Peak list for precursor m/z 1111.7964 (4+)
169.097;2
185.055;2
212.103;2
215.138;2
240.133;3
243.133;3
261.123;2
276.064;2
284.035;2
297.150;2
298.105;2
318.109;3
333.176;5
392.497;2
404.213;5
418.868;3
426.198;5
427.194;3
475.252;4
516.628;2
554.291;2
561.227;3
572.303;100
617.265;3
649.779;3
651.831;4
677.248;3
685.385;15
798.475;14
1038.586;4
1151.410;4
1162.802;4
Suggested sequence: ELEDYKLQHGTIVGFPNSQPYEGNILEADC(+57.02)DILIPAAGEK 60%
Neutral mass: 4443.156 Da
Annotation:
| m/z | ion |
|---|---|
| 333.176 | y3 +GEK |
| 404.213 | y4 +A |
| 475.252 | y5 +A |
| 572.303 | y6 +P |
| 685.385 | y7 +I |
| 798.475 | y8 +L |
| 243.133 | b2 +EL |
| 554.291 | y6-H2O |
| 215.138 | a2 |
| 169.097 | int(PA) |
| 212.103 | int(PN) |
| 240.133 | int(PAA) |
| 261.123 | int(PY) |
| 276.064 | int(DC(+57.02)) |
| 426.198 | int(PAAGE) |
| 427.194 | int(PNSQ) |
| 561.227 | int(PYEGN) |

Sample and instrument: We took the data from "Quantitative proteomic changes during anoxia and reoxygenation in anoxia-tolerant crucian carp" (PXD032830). The sample: organism: Carassius carassius. Enzyme: trypsin. Acquisition instrument: Q Exactive.